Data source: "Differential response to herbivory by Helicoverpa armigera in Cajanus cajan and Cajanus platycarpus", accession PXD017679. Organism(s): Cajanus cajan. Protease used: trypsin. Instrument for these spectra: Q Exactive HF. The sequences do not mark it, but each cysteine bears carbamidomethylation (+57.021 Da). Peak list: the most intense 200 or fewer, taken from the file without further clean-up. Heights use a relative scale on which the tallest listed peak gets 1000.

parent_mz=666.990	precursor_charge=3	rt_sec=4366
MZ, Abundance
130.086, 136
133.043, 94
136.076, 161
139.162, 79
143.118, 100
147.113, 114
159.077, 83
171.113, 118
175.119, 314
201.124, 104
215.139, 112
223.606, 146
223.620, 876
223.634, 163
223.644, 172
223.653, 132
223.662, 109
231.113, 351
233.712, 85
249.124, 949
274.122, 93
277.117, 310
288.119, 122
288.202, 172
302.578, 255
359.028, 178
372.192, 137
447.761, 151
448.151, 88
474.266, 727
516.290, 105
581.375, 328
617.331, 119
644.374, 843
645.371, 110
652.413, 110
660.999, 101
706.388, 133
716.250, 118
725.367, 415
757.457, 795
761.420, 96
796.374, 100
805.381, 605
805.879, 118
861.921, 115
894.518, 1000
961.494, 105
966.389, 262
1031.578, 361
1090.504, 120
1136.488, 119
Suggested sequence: EFLCSEAMHHLGIPTTR
Confidence: 0.99
Elemental formula: C86H135N25O26S2
Monoisotopic mass: 1997.9452 Da
Share of listed intensity explained: 61%
Cleavages seen: 10 of 16
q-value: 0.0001
Source protein: Selenoprotein O (KK1_008240, A0A151U8D8)
Position in protein: 169-185
Neutral mass: 1997.948 Da
Identified fragments: y1 175.119; y4 474.266; y6 644.374; y7 757.457; y8 894.518; y8++ 447.761; y9 1031.578; y9++ 516.290; y11++ 617.331; y13++ 725.367; y14++ 805.381; y15++ 861.921; b2 277.117; y14-H2O++ 796.374; b3-H2O 372.192; a2 249.124; int LG-CO 143.118; int LG 171.113; int LC 274.122; int SEA 288.119; int CSEA 448.151; imm(C(cam)) 133.043; y14++ M+1 805.879